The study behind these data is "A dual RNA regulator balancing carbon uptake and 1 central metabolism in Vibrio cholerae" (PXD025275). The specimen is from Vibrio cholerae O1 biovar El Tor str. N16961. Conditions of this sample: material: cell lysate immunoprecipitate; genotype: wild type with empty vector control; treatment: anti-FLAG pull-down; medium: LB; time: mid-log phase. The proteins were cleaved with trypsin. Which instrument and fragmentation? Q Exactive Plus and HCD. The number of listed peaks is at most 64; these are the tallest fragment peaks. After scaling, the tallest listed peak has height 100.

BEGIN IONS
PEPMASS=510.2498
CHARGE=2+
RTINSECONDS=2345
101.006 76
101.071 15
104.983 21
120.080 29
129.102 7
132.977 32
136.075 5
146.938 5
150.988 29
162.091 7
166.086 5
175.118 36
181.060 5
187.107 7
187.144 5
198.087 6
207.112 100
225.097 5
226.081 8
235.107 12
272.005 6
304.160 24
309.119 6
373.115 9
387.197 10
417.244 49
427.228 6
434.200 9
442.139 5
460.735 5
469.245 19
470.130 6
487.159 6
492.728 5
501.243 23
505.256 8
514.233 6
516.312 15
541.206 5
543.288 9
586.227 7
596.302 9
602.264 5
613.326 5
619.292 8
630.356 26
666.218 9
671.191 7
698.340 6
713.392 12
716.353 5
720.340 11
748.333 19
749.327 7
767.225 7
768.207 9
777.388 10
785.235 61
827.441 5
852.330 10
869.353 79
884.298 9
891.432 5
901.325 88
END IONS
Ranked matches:
  QNM[Oxidation]NVLER	0.99
Molecular formula: C40H70N14O15S
Theoretical neutral mass: 1018.4866 Da
Intensity explained: 24%
Bonds covered: 7 of 7
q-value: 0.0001
Protein match: PTS system, trehalose-specific IIBC component (VC_0910, Q9KTJ2)
Location: 102-109
Neutral mass: 1018.485 Da
Annotated peaks: {"y1": 175.12, "y2": 304.16, "y3": 417.24, "y4": 516.31, "y5": 630.36, "y6": 777.39, "y7": 891.43, "y5-17": 613.33, "y6-64": 713.39, "b2-18": 225.10, "b2-17": 226.08, "b3-17": 373.12, "b4-17": 487.16, "b5-17": 586.23, "a1": 101.07, "parent-18^2": 501.24}